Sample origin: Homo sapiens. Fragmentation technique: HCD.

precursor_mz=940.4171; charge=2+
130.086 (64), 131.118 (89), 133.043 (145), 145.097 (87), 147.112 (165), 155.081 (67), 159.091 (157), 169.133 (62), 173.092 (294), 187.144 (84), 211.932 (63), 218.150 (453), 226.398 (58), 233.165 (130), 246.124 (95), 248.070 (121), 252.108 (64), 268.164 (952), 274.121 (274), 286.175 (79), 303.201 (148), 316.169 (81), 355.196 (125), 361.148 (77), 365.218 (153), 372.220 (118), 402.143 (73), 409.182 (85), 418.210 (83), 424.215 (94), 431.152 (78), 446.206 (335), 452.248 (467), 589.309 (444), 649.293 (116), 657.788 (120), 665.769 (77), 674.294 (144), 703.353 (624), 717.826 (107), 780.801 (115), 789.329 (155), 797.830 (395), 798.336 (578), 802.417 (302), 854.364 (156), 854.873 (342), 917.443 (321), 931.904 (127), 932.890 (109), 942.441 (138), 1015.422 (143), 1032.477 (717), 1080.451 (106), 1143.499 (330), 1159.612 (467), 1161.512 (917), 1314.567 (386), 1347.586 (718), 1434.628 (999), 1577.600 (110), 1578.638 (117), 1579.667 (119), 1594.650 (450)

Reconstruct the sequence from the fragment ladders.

The precursor, m/z 940.4171 with charge state 2+, has neutral mass 1878.820 Da.

For the y series, read from the C-terminus and start from water plus a proton (19.018):
y1 147.112: +128.094 = K
y2 218.150: +71.038 = A
y3 365.218: +147.068 = F
y4 452.248: +87.030 = S
y5 589.309: +137.061 = H
y6 703.353: +114.044 = N
y7 802.417: +99.064 = V
y8 917.443: +115.026 = D
y9 1032.477: +115.034 = D
y10 1161.512: +129.035 = E
y11 1347.586: +186.074 = W
y12 1434.628: +87.042 = S
y13 1594.650: +160.022 = C(+57.02)
Taking the last y ion from MH+ leaves 285.18 = an open gap

With a proton (1.007) as the starting point, the b ladder from the N-terminus reads:
b2 173.092: +172.085 = a gap that may be A + T (this step gives no order)
b3 286.175: +113.083 = L/I
b4 446.206: +160.031 = C(+57.02)

What the steps support is [172.085]LC[+57.0215]SWEDDVNHSFAK; they leave the rest open. Any L could be I.

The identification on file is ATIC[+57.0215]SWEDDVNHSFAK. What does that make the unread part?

Gap 172.085 -> AT (172.085)
The whole peptide comes to 1878.821 Da, against 1878.820 measured.

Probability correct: 0.99
Peak assignments: y1 at 147.11, y2 at 218.15, y3 at 365.22, y4 at 452.25, y5 at 589.31, y6 at 703.35, y7 at 802.42, y8 at 917.44, y9 at 1032.48, y10 at 1161.51, y11 at 1347.59, y11(2+) at 674.29, y12 at 1434.63, y12(2+) at 717.83, y13 at 1594.65, y13(2+) at 797.83, y14(2+) at 854.36, b2 at 173.09, b3 at 286.18, b4 at 446.21, y1-NH3 at 130.09, y10-H2O at 1143.50, y13-NH3(2+) at 789.33, b2-H2O at 155.08, b3-H2O at 268.16, a2 at 145.10, a4 at 418.21, prec-NH3(2+) at 931.90, int. IC[+57.0215]-CO at 246.12, int. C[+57.0215]S at 248.07, int. NH at 252.11, int. IC[+57.0215] at 274.12, int. WED at 431.15, imm(C(cam)) at 133.04, imm(W) at 159.09, y13(2+) M+1 at 798.34